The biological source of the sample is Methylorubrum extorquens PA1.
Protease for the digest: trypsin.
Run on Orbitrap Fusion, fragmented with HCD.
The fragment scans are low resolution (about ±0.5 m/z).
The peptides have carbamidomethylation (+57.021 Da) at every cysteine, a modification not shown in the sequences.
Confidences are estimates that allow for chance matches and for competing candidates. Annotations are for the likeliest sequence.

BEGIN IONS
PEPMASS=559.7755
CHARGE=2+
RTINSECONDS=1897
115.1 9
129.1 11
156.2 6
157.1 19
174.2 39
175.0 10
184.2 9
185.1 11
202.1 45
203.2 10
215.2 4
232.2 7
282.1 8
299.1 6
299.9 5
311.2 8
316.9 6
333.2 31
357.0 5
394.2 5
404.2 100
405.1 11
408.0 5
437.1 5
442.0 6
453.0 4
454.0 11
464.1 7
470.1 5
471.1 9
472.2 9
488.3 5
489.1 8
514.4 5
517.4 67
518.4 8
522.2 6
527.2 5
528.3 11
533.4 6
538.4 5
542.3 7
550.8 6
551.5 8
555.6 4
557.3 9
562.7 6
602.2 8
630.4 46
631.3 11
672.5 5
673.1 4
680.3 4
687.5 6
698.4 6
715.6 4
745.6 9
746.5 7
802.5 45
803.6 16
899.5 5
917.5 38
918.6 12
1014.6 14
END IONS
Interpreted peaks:
  232.2 y2 +GR
  333.2 y3 +T
  404.2 y4 +A
  517.4 y5 +I
  630.4 y6 +L
  745.6 y7 +D
  802.5 y8 +G
  917.5 y9 +D
  202.1 b2 +NS
  489.1 b5 +DGD
  602.2 b6 +L
  157.1 y1-H2O
  215.2 y2-NH3
  899.5 y9-H2O
  184.2 b2-H2O
  185.1 b2-NH3
  299.1 b3-H2O
  471.1 b5-H2O
  698.4 b7-NH3
  174.2 a2
  550.8 precursor-H2O++
  405.1 y4 isotope
  518.4 y5 isotope
  631.3 y6 isotope
  803.6 y8 isotope
  918.6 y9 isotope
Assignment: NSDGDLIATGR (confidence 99%)
Mods: none; Chemical formula: C44H75N15O19; Theoretical neutral mass: 1117.5364 Da; Precursor mass error: +0.1 ppm; Intensity explained: 69%; Bond coverage: 8 of 10; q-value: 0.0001; From protein: DNA-directed RNA polymerase subunit beta' (rpoC, A9W8N9); Residues: 972-982; Precursor neutral mass: 1117.536 Da; Order not fixed by the main ion series: N1-S2, G10-R11